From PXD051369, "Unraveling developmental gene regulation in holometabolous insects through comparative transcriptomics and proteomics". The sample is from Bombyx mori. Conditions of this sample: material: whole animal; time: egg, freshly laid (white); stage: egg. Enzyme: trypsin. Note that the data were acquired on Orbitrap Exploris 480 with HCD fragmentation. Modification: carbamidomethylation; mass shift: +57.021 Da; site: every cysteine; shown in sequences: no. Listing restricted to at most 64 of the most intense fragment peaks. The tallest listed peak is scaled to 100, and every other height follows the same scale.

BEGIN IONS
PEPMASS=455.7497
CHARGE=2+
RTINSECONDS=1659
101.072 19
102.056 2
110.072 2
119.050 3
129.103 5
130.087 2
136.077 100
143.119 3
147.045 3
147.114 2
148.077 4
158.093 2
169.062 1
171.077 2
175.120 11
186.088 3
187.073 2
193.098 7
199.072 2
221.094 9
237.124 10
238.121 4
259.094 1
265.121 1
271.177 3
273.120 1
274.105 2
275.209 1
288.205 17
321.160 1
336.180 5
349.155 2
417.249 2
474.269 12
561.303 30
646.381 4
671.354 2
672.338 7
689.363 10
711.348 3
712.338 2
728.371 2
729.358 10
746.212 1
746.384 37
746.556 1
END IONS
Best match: TYEEIKK, 0.75
Measured neutral mass: 909.485 Da
Assigned peaks: 102.056 -> immonium E, 129.103 -> y1-H2O, 130.087 -> y1-NH3, 136.077 -> immonium Y, 147.114 -> y1, 237.124 -> a2, 259.094 -> int EE, 265.121 -> b2, 275.209 -> y2, 646.381 -> y5, 746.384 -> b6-H2O